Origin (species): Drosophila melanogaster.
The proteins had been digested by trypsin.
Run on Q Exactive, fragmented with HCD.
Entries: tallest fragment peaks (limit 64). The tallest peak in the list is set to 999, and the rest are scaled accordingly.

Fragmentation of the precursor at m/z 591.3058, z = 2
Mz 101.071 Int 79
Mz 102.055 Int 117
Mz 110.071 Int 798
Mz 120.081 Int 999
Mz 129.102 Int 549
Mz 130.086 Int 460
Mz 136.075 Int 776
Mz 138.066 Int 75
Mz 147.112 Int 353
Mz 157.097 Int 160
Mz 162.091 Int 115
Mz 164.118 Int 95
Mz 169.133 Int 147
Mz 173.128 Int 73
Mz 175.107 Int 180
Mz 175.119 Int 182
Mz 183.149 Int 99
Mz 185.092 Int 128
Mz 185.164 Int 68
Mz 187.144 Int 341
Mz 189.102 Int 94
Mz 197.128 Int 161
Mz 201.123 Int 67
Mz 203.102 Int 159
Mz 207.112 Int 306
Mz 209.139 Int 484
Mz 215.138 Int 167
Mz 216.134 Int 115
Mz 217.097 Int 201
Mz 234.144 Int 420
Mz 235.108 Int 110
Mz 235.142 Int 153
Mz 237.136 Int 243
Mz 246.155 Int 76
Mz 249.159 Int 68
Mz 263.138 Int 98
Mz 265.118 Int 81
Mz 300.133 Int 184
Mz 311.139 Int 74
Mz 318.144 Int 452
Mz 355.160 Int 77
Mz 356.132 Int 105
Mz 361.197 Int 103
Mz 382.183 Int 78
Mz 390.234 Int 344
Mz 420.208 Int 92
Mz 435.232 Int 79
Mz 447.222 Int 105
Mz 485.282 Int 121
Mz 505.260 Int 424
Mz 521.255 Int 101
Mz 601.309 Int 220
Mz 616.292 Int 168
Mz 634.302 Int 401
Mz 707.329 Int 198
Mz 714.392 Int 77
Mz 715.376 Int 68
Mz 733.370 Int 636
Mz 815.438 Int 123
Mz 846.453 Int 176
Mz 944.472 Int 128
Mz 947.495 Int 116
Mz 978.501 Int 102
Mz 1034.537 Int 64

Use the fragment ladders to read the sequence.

In neutral form, the 2+ precursor at m/z 591.3058 has a mass of 1180.597 Da.

Reading the y ions from the C-terminus, with water plus a proton (19.018) as the start:
y1 147.112: +128.094 = K
y2 234.144: +87.032 = S
y(n) 390.234: +156.090 = perhaps R, or G + V (order unknown)
y(n) 505.260: +115.026 = maybe D
y(n) 634.302: +129.042 = E
y(n) 733.370: +99.068 = V
y(n) 846.453: +113.083 = L/I
y(n) 947.495: +101.042 = T
y(n) 1034.537: +87.042 = S
The gap from the last y ion to the whole peptide (MH+) is 147.07, which corresponds to F

Partial sequence: FSTLVE[115.026 Da][156.090 Da]SK. Read L as L or I.

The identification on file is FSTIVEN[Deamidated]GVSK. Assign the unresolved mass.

The gap of 115.026 is N[Deamidated], calculated 115.027.
The gap of 156.090 is GV, calculated 156.090.
Peptide mass: 1180.598 Da (calculated).

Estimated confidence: 0.99
Ions assigned:
102.055: imm E
120.081: imm F
129.102: y1-H2O
130.086: y1-NH3
147.112: y1
157.097: internal GV
187.144: internal TI-CO
197.128: internal TI-H2O
207.112: a2
215.138: internal TI
216.134: y2-H2O
217.097: b2-H2O
234.144: y2
235.108: b2
318.144: b3-H2O
390.234: y4
505.260: y5
616.292: y6-H2O
634.302: y6
733.370: y7
846.453: y8
947.495: y9
1034.537: y10